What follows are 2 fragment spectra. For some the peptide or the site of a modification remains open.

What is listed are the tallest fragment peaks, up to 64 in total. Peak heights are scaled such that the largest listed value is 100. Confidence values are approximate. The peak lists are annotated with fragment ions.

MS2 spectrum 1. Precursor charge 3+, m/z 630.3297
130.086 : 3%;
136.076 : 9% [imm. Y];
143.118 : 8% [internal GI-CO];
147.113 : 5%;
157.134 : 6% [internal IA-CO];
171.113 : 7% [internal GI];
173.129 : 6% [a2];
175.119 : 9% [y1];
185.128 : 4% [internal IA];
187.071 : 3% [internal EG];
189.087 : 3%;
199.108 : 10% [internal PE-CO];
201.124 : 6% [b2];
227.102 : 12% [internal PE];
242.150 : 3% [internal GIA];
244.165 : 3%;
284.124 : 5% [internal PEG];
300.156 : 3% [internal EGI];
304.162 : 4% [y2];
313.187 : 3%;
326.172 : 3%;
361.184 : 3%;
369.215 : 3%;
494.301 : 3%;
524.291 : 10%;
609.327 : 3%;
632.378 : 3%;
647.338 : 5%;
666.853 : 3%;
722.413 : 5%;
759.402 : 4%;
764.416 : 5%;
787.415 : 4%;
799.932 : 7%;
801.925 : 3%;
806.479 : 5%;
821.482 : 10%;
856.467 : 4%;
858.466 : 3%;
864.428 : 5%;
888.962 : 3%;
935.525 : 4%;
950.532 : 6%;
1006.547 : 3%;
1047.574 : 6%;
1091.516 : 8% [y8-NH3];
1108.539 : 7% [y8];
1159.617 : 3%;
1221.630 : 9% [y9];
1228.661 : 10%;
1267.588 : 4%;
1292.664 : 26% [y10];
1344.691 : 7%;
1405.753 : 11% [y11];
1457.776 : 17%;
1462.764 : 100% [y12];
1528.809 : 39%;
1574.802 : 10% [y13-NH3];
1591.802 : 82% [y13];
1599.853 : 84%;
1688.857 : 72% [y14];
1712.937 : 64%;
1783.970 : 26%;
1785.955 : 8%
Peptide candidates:
1) LSPEGIAIYAE[Carbamidomethyl]RVEER (confidence 0.30)
2) LSPEGIAIYAERVE[Carbamidomethyl]ER (confidence 0.30)
3) LSPEGIAIYAERVEE[Carbamidomethyl]R (confidence 0.20)
4) something unlisted (confidence 0.20)
The peaks do not settle the modification site.

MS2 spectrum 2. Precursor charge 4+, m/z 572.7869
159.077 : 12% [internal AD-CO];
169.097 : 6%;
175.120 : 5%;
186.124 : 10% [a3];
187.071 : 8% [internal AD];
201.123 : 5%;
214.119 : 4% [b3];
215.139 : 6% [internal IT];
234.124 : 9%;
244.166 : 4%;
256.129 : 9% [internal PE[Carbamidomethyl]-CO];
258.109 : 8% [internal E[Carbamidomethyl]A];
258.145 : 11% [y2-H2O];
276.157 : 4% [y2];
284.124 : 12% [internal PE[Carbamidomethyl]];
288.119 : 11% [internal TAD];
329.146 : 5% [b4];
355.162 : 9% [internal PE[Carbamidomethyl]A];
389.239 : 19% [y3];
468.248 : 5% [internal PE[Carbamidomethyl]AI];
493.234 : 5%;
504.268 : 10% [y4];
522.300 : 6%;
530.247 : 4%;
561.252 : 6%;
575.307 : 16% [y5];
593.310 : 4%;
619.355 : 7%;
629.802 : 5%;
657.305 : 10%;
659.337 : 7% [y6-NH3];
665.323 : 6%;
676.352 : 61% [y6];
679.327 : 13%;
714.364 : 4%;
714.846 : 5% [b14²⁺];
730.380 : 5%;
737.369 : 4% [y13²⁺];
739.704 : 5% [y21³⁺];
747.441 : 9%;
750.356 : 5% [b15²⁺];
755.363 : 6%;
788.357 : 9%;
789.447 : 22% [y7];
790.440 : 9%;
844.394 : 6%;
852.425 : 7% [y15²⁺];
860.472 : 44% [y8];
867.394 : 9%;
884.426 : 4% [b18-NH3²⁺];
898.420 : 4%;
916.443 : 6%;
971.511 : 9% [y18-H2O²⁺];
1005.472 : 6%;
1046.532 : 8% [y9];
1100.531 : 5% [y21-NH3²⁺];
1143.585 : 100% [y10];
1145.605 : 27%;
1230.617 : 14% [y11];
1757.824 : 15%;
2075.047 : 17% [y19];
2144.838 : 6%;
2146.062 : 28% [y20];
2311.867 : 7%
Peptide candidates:
1) AAADAGKTEDKSPE[Carbamidomethyl]AITADLEK (confidence 0.80)
2) something unlisted (confidence 0.20)

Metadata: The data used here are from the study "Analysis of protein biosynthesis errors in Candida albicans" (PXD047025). Organism: Candida albicans. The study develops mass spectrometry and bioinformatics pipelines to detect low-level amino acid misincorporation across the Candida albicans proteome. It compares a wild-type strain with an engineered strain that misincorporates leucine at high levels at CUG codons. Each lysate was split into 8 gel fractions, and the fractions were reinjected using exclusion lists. The sample: strain: T0; genotype: wild type; material: cells; medium: YPD; time: exponential phase (OD 1.0-1.5). Cleaved with trypsin. The mass spectrometer was Q Exactive.